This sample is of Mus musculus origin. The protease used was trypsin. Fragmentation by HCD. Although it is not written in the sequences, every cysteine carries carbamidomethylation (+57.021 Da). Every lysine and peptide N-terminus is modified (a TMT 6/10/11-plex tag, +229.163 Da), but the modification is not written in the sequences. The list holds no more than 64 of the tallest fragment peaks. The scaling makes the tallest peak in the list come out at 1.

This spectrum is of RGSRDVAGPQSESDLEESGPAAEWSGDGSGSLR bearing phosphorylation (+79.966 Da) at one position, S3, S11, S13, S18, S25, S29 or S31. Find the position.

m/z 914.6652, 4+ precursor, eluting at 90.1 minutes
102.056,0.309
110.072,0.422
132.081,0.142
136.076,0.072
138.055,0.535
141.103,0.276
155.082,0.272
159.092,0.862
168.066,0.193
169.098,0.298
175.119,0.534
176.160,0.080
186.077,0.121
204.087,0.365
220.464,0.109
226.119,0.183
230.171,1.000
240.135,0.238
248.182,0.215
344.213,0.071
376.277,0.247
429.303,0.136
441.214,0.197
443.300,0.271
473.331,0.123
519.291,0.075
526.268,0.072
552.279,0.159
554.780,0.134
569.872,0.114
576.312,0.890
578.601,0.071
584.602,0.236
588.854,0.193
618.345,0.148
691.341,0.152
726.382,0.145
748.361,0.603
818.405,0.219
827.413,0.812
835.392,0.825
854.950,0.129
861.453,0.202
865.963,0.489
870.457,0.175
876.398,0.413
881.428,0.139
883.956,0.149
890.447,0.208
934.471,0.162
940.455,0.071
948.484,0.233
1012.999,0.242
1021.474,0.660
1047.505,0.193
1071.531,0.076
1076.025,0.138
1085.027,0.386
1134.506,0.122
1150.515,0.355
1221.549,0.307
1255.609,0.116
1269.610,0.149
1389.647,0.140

S3, not S11, is consistent with b5++ at 441.214, b8++ at 554.780 and b5 at 881.428. The signal assigned to b5++ at 441.214, b8++ at 554.780 and b5 at 881.428 is compatible with S3 and not with S13. Ion(s) b5++ at 441.214, b14+++ at 584.602 and b14++ at 876.398: match for S3, no match for S18. The modified residue is S3: RGS[Phospho]RDVAGPQSESDLEESGPAAEWSGDGSGSLR.

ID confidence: 99%
Peaks accounted for:
mz,ion
175.119,y1
519.291,y5
576.312,y6
691.341,y7
748.361,y8
835.392,y9
1021.474,y10
1150.515,y11
1221.549,y12
1389.647,y14
443.300,b2
881.428,b5
441.214,b5++
526.268,b7++
554.780,b8++
876.398,b14++
584.602,b14+++
618.345,b10-H3PO4++
726.382,b12-H3PO4++
827.413,b14-H3PO4++
883.956,b15-H3PO4++
948.484,b16-H3PO4++
1012.999,b17-H3PO4++
1085.027,b19-H3PO4++
141.103,int. PA-CO
155.082,int. GP
169.098,int. PA
226.119,int. PQ
240.135,int. PAA
102.056,E immonium
159.092,W immonium
230.171,cleaved tag